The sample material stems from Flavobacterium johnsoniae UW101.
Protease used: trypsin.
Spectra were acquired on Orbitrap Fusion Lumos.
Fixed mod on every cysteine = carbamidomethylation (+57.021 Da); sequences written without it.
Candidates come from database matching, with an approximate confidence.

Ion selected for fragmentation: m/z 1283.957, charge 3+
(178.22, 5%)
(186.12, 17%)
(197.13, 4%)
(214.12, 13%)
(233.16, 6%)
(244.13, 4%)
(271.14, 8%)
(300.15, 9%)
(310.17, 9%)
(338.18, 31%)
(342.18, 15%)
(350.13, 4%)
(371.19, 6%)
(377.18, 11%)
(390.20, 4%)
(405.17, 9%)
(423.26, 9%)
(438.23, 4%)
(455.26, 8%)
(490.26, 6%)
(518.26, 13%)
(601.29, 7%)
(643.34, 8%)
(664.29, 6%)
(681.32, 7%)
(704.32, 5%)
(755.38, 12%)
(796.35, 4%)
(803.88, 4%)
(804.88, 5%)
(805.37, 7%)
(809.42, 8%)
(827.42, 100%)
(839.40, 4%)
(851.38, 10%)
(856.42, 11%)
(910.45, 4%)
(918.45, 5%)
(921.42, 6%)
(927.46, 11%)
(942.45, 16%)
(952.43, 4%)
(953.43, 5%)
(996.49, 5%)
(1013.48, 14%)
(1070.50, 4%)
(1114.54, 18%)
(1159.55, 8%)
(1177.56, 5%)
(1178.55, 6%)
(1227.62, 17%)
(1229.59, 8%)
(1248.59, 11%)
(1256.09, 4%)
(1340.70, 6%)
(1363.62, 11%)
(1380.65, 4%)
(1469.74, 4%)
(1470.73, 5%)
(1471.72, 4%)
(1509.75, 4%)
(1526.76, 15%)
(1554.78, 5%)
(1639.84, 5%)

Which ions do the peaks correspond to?
y2 at 310.17, y3 at 423.26, y5 at 643.34, y7 at 827.42, y8 at 942.45, y9 at 1013.48, y10 at 1114.54, y11 at 1227.62, y12 at 1340.70, y13 at 1469.74, y14 at 1526.76, y15 at 1639.84, b2 at 214.12, b3 at 271.14, b4 at 342.18, b5 at 455.26, b7 at 755.38, b8 at 856.42, b9 at 927.46, b11 at 1177.56, b12 at 1248.59, b13 at 1363.62, b15²⁺ at 803.88, b20²⁺ at 1070.50, y7-H2O at 809.42, y14-NH3 at 1509.75, b5-NH3 at 438.23, b6-NH3 at 601.29, b8-NH3 at 839.40, b9-NH3 at 910.45, b10-H2O at 996.49, b11-H2O at 1159.55, a2 at 186.12, int(DK) at 244.13, int(AID) at 300.15, int(YAD) at 350.13, int(AAID) at 371.19, int(PSGY) at 405.17, int(PSGYL) at 518.26, int(PSGYLY) at 681.32, y13+i at 1470.73

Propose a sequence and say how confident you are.
#1 NVGALYHTASYADKDYAAIDALGEILTADPSGYLYK	firm

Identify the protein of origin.
Peptidase family M16 domain protein (Fjoh_2253, A5FHP1), residues 277 to 312.

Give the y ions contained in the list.
y2, y3, y5, y7, y8, y9, y10, y11, y12, y13, y14 and y15.

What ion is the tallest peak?
At m/z 827.42 the ion is y7, which denotes the last 7 residues (PSGYLYK), charge 1+.